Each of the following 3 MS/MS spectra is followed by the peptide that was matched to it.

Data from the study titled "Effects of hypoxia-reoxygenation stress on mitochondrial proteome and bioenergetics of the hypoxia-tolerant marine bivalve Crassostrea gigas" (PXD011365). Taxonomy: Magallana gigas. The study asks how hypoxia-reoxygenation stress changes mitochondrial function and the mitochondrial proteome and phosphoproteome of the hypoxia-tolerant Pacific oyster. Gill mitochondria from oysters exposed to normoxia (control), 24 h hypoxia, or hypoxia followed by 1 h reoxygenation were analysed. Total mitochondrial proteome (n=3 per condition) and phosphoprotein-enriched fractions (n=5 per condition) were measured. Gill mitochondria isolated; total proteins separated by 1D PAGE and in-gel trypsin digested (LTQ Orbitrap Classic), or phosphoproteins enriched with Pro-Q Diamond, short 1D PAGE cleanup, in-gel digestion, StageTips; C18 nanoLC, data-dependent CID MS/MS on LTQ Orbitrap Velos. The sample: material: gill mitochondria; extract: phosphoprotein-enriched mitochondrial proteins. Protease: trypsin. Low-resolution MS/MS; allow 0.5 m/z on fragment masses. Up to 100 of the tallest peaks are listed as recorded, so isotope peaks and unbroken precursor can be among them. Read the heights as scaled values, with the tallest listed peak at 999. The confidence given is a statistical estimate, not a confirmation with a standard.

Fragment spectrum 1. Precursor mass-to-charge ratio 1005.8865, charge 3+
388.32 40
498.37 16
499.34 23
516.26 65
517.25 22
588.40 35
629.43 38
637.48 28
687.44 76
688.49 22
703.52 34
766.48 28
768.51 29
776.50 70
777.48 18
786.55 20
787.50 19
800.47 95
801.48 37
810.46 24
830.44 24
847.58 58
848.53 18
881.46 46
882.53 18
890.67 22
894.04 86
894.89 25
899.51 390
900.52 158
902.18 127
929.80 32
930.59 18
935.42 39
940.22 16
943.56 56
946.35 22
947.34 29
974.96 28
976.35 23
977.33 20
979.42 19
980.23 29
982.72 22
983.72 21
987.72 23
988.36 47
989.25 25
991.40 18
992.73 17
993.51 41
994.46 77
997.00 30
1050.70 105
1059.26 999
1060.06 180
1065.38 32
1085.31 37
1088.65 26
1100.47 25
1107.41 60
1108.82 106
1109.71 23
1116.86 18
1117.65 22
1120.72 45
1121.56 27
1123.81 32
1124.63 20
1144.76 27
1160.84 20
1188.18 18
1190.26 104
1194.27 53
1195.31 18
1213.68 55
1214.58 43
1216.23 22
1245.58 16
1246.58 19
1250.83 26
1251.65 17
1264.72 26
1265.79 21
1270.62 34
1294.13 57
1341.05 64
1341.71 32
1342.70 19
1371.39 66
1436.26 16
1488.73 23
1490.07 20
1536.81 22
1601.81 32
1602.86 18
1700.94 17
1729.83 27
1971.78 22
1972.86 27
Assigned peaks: 388.32 = y_3 | 499.34 = y_4-NH3 | 516.26 = y_4 | 517.25 = y_4 13C | 629.43 = y_5 | 637.48 = b_6 | 776.50 = y_6 | 777.48 = y_6 13C | 800.47 = b_7 | 801.48 = b_7 13C | 847.58 = y_7 | 848.53 = y_7 13C | 890.67 = b_17(2+) | 899.51 = b_8 | 900.52 = b_8 13C | 902.18 = y_16(2+) | 1059.26 = y_19(2+) | 1108.82 = y_20(2+) | 1120.72 = b_21(2+) | 1123.81 = y_9 | 1124.63 = y_9 13C | 1190.26 = y_21(2+) | 1194.27 = b_22(2+) | 1213.68 = b_11 | 1214.58 = b_11 13C | 1250.83 = b_23(2+) | 1371.39 = b_25(2+)
Best match: IVPVDIYVPGC(cam)PPTAEALLYAFLQLQK
Match probability: 90%
Competing matches: none
Mass error: +6.2 ppm
Explained intensity: 54%
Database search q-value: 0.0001
Order taken from the database: I1-I6, P9-C11, P12-A17, L19-Y20, Q26-K27

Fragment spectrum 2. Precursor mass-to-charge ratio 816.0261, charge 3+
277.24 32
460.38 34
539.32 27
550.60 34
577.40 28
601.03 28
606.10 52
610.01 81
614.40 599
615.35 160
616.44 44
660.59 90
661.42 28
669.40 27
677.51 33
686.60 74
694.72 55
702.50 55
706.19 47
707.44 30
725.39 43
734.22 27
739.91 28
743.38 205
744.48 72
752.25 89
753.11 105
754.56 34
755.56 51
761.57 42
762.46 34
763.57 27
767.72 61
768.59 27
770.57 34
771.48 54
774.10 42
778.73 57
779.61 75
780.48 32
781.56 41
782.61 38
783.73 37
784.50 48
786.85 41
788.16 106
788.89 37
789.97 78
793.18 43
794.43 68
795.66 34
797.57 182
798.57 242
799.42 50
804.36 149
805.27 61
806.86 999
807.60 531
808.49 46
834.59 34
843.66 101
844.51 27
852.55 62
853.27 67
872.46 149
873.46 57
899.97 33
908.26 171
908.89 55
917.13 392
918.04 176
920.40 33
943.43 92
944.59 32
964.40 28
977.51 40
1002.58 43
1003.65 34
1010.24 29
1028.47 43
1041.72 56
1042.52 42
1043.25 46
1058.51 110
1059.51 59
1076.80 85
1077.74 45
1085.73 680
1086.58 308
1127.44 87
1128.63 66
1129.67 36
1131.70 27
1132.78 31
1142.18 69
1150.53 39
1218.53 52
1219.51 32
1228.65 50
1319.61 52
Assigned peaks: 277.24 = b_2 | 610.01 = y_11(2+) | 614.40 = y_6 | 615.35 = y_6 13C | 660.59 = y_12(2+) | 725.39 = y_7-H2O | 743.38 = y_7 | 744.48 = y_7 13C | 752.25 = b_13(2+) | 788.16 = b_14(2+) | 843.66 = b_15-H2O(2+) | 872.46 = y_8 | 873.46 = y_8 13C | 908.26 = b_16-H2O(2+) or b_16-NH3(2+) | 917.13 = b_16(2+) | 943.43 = y_9 | 944.59 = y_9 13C | 1028.47 = b_9 | 1058.51 = y_10 | 1059.51 = y_10 13C | 1085.73 = y_20(2+) | 1127.44 = b_10 | 1128.63 = b_10 13C | 1150.53 = b_21(2+) | 1218.53 = y_11 | 1219.51 = y_11 13C | 1228.65 = b_11 | 1319.61 = y_12
Best match: YLSSDKYGNVTC(cam)DAEEPGPSEK
Match probability: 99%
Competing matches: none
Mass error: -3.2 ppm
Explained intensity: 41%
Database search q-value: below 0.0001
Order taken from the database: Y1-L2, S3-N9, P17-E21

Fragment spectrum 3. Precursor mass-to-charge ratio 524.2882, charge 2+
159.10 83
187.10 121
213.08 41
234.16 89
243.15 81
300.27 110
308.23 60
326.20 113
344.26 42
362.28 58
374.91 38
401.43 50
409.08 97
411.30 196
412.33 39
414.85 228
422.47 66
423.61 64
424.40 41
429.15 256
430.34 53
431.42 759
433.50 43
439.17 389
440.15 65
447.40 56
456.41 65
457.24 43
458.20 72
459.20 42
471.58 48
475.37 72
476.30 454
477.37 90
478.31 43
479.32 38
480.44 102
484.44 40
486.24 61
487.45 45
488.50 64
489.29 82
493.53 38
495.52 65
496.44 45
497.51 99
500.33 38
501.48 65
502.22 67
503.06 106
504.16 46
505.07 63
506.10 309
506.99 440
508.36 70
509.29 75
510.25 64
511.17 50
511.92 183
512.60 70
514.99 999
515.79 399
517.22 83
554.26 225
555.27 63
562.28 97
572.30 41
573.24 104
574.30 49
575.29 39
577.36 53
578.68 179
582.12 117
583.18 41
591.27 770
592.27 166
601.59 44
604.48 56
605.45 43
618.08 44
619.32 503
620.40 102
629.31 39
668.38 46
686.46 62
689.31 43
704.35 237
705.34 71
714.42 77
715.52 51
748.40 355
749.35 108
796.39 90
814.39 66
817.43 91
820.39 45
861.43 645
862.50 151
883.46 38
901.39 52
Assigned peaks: 159.10 = a_2 | 187.10 = b_2 | 234.16 = y_2 | 300.27 = b_3 | 362.28 = y_3 | 411.30 = b_4-H2O | 412.33 = b_4-H2O 13C | 429.15 = b_4 | 430.34 = b_4 13C | 431.42 = y_8(2+) | 475.37 = y_4 | 486.24 = b_5 | 514.99 = parent-H2O(2+) | 562.28 = y_5 | 573.24 = b_6 | 574.30 = b_6 13C | 619.32 = y_6 | 620.40 = y_6 13C | 668.38 = b_7-H2O | 686.46 = b_7 | 748.40 = y_7 | 749.35 = y_7 13C | 796.39 = b_8-H2O | 814.39 = b_8 | 861.43 = y_8 | 862.50 = y_8 13C | 883.46 = b_9-H2O | 901.39 = b_9
Best match: SVLEGSIQSK
Match probability: 99%
Competing matches: none
Mass error: +1.0 ppm
Explained intensity: 41%
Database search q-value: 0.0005
Order taken from the database: S1-V2